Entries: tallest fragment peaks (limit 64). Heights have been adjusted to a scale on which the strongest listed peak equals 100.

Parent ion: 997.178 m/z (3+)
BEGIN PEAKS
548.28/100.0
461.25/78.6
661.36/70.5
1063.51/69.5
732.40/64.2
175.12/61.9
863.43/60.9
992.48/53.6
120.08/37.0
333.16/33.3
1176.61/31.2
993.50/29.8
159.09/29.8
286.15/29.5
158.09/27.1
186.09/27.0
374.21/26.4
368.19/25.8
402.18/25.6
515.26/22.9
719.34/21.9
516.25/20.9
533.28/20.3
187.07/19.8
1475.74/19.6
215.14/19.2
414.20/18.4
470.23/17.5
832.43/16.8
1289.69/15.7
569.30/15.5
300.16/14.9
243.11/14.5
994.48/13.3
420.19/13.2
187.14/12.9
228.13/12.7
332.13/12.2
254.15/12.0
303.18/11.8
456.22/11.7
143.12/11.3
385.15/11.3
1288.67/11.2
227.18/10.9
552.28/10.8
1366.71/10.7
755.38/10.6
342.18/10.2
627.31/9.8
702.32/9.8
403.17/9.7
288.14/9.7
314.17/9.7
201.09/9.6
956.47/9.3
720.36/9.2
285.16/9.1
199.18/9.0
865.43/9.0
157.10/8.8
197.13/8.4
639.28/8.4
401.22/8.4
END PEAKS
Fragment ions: 120.08 [imm(F)], 157.10 [internal VG], 158.09 [a2], 159.09 [imm(W)], 175.12 [y1], 186.09 [b2], 187.07 [internal GE], 199.18 [internal LL-CO], 201.09 [internal AE], 227.18 [internal LL], 228.13 [internal LN], 243.11 [internal NQ], 286.15 [y2-NH3], 300.16 [internal GEL], 303.18 [y2], 314.17 [internal LAE], 332.13 [internal AEM], 333.16 [b3], 342.18 [internal QNV], 374.21 [y3], 402.18 [b4-H2O], 420.19 [b4], 461.25 [y4], 470.23 [internal LNQN], 515.26 [b5-H2O], 533.28 [b5], 548.28 [y5], 661.36 [y6], 702.32 [b6-NH3], 719.34 [b6], 732.40 [y7], 832.43 [b7], 863.43 [y8], 992.48 [y9], 1063.51 [y10], 1176.61 [y11], 1289.69 [y12], 1475.74 [y14]
Peptide call: NAFSLWLNQNVQVGELLAEMAISSAQR
Conf.: very high, 99%
Competing matches: none found
Modified residues: none
Elemental formula: C131H209N37O41S
Calculated monoisotopic mass: 2988.5127 Da
Intensity explained: 77%
Source protein: DNA topoisomerase 4 subunit B (parE, B4F2J3)
Location: 353-379
Species: Proteus mirabilis
Residues the ladder does not order: N1-A2, N8-V13, G14-E15

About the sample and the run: The study's record names Candida albicans and Proteus mirabilis HI4320. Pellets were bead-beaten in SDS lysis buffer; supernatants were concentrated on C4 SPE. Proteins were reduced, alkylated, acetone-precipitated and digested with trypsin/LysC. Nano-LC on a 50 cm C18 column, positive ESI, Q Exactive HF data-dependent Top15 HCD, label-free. The sample: strain: HI4320; medium: KBM cell culture medium; treatment: none (unconditioned medium); time: 5 h. Enzyme used for proteolysis: trypsin. For these measurements the instrument was Q Exactive HF.